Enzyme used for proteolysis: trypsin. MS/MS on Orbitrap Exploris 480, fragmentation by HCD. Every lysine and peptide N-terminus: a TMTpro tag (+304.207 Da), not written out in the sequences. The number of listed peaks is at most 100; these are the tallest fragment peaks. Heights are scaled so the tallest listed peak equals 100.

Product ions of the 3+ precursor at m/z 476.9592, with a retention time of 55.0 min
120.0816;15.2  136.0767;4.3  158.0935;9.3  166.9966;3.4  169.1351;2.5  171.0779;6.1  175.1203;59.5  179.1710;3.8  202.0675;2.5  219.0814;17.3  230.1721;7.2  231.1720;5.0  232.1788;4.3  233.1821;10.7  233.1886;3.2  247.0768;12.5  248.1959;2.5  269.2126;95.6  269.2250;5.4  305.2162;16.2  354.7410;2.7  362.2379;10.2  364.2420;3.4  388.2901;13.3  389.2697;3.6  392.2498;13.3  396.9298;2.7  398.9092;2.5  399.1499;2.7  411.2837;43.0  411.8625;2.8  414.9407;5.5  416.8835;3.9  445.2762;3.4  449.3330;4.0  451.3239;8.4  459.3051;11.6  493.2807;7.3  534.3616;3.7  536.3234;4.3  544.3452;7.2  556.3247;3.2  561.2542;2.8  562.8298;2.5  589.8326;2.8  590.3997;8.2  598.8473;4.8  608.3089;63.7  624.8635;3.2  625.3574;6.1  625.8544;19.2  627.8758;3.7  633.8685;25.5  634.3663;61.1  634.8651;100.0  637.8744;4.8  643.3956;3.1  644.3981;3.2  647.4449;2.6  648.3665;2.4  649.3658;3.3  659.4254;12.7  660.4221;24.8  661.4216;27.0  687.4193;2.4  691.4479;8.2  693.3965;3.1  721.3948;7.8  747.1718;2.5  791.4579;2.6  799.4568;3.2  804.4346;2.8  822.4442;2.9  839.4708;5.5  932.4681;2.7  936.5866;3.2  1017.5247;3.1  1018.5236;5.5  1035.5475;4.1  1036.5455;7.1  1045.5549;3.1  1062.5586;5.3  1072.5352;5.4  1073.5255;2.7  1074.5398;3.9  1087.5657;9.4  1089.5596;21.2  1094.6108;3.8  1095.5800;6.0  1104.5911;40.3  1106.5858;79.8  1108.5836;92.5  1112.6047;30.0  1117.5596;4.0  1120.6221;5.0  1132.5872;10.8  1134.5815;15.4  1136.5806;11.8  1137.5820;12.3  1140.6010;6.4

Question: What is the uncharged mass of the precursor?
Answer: By the relation M = (m/z − 1.00728) × 3, M is 1427.856 Da.

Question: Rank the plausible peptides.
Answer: GMDLTKR (confidence 0.99)

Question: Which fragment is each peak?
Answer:
158.0935,y(1)-NH3
175.1203,y(1)
305.2162,whole tag
354.7410,y(3)^2+
362.2379,b(1)
411.2837,y(4)^2+
493.2807,b(2)
590.3997,y(2)-NH3
608.3089,b(3)
627.8758,b(6)^2+
691.4479,y(3)-NH3
693.3965,a(4)
721.3948,b(4)
804.4346,b(5)-H2O
822.4442,b(5)
936.5866,y(5)

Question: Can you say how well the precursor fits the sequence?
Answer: The calculated value is m/z 476.9545, and the resulting error is +9.9 ppm.

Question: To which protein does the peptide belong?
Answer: Formin-like protein 2 (Fmnl2, A2APV2), residues 908 to 914.

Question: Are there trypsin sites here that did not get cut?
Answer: 1 in total, after K6.